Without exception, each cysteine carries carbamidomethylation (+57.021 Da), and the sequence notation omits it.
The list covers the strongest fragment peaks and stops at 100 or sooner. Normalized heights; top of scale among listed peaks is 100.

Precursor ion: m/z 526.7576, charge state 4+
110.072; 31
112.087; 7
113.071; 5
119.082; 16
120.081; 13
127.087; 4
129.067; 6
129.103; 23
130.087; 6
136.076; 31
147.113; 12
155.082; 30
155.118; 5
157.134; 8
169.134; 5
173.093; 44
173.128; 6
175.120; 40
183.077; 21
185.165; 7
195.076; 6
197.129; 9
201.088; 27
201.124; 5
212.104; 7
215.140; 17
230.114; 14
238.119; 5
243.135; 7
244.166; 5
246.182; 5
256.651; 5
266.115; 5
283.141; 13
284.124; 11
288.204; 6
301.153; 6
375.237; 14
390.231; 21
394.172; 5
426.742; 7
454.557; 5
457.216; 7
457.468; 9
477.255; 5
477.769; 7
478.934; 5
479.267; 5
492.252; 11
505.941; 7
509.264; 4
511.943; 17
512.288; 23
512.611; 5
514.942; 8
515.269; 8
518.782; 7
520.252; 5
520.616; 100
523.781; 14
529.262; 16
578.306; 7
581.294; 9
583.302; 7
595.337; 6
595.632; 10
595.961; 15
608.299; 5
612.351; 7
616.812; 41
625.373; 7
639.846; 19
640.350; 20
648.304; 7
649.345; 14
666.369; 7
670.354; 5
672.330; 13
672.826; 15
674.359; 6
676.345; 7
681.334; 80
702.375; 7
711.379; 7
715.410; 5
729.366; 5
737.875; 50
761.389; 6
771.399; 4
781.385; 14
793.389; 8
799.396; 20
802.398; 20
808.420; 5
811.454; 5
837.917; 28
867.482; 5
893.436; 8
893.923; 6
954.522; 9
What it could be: {"EATQAEIEADRSYQHSLR": 0.99}
Mods: none; Calculated monoisotopic mass: 2102.9981 Da; Mass error: +1.5 ppm; Bond coverage: 13 of 17; Protein: Laminin subunit gamma-2 (LAMC2, Q13753); Measured neutral mass: 2103.001 Da
Interpreted peaks:
* 110.072 = Imm-H
* 112.087 = Imm-R-NH3
* 136.076 = Imm-Y
* 173.093 = a2
* 173.128 = SL-CO internal
* 175.120 = y1
* 183.077 = b2-H2O
* 201.088 = b2
* 201.124 = SL internal
* 212.104 = TQ-H2O internal
* 215.140 = EI-CO internal
* 230.114 = TQ internal
* 243.135 = EI internal
* 256.651 = y4++
* 283.141 = ATQ-H2O internal
* 284.124 = b3-H2O
* 288.204 = y2
* 301.153 = ATQ internal
* 375.237 = y3
* 454.557 = y11+++
* 492.252 = y12+++
* 515.269 = y8-NH3++
* 523.781 = y8++
* 581.294 = y9++
* 608.299 = y10-NH3++
* 616.812 = y10++
* 640.350 = y5
* 672.330 = y11-H2O++
* 672.826 = y11-NH3++
* 681.334 = y11++
* 729.366 = y12-NH3++
* 737.875 = y12++
* 793.389 = y13-H2O++
* 802.398 = y13++
* 837.917 = y14++
* 893.436 = y15-NH3++

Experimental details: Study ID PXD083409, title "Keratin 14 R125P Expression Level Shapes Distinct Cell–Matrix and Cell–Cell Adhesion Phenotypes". The biological material was derived from Homo sapiens. Experimental condition: material: integrin adhesion complexes from keratinocytes; time: 72 h culture; extract: DTBP-crosslinked integrin adhesion complex isolation, in-gel trypsin digestion. Proteolysis was carried out with trypsin. Spectra were acquired on Q Exactive HF.